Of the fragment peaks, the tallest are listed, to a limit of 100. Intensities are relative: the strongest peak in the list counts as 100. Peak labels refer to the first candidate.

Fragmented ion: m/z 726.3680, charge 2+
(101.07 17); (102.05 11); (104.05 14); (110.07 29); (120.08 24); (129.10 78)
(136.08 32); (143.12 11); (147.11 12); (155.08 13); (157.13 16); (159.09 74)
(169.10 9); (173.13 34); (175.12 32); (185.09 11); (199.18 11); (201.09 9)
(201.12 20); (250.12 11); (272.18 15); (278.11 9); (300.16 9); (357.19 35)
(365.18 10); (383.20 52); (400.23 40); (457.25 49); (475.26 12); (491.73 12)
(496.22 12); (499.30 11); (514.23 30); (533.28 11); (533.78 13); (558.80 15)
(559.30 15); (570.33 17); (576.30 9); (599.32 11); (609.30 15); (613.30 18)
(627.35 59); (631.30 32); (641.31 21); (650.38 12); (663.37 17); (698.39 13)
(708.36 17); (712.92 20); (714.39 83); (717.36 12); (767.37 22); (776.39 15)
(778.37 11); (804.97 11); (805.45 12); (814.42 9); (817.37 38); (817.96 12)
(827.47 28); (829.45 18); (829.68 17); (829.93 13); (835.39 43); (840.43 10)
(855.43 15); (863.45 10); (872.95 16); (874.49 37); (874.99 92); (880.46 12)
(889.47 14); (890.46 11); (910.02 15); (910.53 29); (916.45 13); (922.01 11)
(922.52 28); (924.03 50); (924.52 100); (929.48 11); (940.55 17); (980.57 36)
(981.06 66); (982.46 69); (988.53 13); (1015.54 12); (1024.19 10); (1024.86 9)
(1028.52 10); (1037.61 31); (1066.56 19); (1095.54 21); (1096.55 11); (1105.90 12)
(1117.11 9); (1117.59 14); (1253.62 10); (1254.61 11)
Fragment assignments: 175.12 (y1), 475.26 (y4), 778.37 (y7), 835.39 (y8), 982.46 (y9), 491.73 (y9²⁺), 1095.54 (y10), 641.31 (y11²⁺), 357.19 (b3), 457.25 (y4-H2O), 817.37 (y8-H2O), 599.32 (b5-H2O), 143.12 (a2), 717.36 (parent-H2O²⁺), 120.08 (F immonium), 159.09 (W immonium)
What it could be:
1. GIWIFGTSDKGDR: secure, 99%
Monoisotopic mass: 1450.7205 Da
Error: +0.7 ppm
Share of listed intensity explained: 21%
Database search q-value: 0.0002
Taxon: Akkermansia muciniphila
Order not shown by the fragments: G1-I2, T7-D9, K10-D12

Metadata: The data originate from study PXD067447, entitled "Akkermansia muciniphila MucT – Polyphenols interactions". The biological source of the sample is Akkermansia muciniphila ATCC BAA-835. Experimental condition: strain: MucT (ATCC BAA-835); material: cells; medium: basal medium; treatment: vehicle control; time: 12 h. enzyme=trypsin. Fragmentation was carried out by HCD, with Orbitrap Exploris 480 as the instrument.